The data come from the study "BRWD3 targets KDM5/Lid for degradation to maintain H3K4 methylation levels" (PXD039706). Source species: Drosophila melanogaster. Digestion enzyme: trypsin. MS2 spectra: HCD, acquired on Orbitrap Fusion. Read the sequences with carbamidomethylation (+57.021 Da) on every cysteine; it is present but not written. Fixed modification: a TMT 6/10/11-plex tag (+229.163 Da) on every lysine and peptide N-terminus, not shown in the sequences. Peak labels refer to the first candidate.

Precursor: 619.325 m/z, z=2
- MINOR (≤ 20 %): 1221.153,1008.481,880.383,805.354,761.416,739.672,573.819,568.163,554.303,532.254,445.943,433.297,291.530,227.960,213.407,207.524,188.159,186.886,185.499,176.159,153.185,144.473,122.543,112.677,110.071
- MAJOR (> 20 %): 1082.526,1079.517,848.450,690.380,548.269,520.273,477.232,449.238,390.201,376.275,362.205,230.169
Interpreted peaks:
- 230.169: tag ion
- 362.205: a1
- 376.275: y1
- 390.201: b1
- 433.297: y2
- 449.238: a2
- 477.232: b2
- 520.273: a3
- 548.269: b3
- 690.380: y4
- 761.416: y5
- 805.354: b5
- 848.450: y6
Assignment: CSAPCGK
Conf.: 99%
Modifications: only the fixed ones; Elemental formula: C45[13C]8H90N12[15N]2O15S2; Backbone bonds with an ion: 5 of 6; Neutral mass: 1236.635 Da; Order taken from the database: P4-C5